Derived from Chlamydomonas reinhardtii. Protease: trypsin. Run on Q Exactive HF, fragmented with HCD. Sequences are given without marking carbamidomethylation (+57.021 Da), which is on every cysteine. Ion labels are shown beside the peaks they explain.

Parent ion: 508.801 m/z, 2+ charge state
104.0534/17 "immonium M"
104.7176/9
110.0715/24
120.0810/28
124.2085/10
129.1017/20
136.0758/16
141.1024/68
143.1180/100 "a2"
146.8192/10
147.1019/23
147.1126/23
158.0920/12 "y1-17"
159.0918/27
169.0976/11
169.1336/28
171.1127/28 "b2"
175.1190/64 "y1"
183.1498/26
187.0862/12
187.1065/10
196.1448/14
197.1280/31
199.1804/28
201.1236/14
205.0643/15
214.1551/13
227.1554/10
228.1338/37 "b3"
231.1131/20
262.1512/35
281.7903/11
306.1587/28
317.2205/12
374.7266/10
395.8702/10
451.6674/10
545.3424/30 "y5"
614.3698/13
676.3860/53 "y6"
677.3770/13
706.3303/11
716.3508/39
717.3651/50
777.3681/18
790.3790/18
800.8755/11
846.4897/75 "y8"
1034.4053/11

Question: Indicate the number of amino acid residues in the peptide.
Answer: Residue count: 10.

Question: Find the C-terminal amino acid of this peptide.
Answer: Arginine, written R.

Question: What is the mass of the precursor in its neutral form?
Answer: The neutral mass is 1015.587 Da, from (m/z − 1.00728) × 2.

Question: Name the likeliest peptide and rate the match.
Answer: {"AVGLMAVTVR": "98%"}

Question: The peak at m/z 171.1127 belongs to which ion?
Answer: m/z 171.1127 is identified as b2, representing the first 2 residues (AV), charge 1+.

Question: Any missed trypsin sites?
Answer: Missed cleavages: none.

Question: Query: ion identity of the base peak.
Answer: m/z 143.1180 is a2: the first 2 residues (AV), charge 1+, minus CO.